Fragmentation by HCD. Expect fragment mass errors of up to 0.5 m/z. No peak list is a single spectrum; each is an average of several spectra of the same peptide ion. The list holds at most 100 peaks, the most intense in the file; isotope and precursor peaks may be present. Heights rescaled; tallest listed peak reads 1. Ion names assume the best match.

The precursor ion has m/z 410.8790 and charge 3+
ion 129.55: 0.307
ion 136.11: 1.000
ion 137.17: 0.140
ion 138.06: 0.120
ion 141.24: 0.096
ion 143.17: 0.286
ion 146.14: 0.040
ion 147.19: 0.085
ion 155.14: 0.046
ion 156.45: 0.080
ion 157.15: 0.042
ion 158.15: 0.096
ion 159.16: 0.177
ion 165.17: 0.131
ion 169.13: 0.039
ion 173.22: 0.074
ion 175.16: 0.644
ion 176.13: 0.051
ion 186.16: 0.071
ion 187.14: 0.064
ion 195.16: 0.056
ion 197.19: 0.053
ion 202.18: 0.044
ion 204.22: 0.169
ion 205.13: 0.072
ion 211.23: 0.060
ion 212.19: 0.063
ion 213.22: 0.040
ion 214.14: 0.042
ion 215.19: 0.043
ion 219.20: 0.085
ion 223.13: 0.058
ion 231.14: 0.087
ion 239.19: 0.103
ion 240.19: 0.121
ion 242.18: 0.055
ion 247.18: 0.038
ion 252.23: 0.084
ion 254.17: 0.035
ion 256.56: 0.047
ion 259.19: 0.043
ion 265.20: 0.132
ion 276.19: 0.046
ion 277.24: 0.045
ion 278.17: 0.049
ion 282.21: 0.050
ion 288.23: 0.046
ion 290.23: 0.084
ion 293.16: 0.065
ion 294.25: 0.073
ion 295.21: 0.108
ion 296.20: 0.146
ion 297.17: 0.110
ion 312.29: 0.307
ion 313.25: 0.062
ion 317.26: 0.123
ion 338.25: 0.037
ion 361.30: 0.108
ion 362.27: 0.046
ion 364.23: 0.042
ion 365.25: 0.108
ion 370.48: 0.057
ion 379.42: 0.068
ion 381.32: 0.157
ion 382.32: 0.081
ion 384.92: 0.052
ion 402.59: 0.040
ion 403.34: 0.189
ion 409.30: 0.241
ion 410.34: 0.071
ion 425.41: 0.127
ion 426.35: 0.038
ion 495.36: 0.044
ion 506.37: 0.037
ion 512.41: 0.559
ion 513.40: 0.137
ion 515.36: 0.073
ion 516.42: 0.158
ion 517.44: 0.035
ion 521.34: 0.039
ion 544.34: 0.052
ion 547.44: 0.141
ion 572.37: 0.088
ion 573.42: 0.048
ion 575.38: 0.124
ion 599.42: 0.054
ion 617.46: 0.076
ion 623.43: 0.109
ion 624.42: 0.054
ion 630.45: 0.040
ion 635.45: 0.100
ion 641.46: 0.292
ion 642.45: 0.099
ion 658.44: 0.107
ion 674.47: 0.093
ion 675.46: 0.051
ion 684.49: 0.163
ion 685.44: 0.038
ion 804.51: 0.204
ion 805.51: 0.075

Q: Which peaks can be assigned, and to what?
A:
| m/z | ion |
|---|---|
| 136.11 | Imm-Y |
| 158.15 | y1-NH3 |
| 175.16 | y1 |
| 239.19 | b2-H2O |
| 240.19 | b2-NH3 |
| 294.25 | y2-H2O |
| 295.21 | y2-NH3 |
| 312.29 | y2 |
| 425.41 | y3 |
| 426.35 | y3 M+1 |
| 512.41 | y4 |
| 513.40 | y4 M+1 |
| 572.37 | b5-H2O |
| 641.46 | y5 |
| 642.45 | y5 M+1 |
| 804.51 | y6 |
| 805.51 | y6 M+1 |

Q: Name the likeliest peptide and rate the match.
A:
1. QQGIYESIHR (confidence 99%)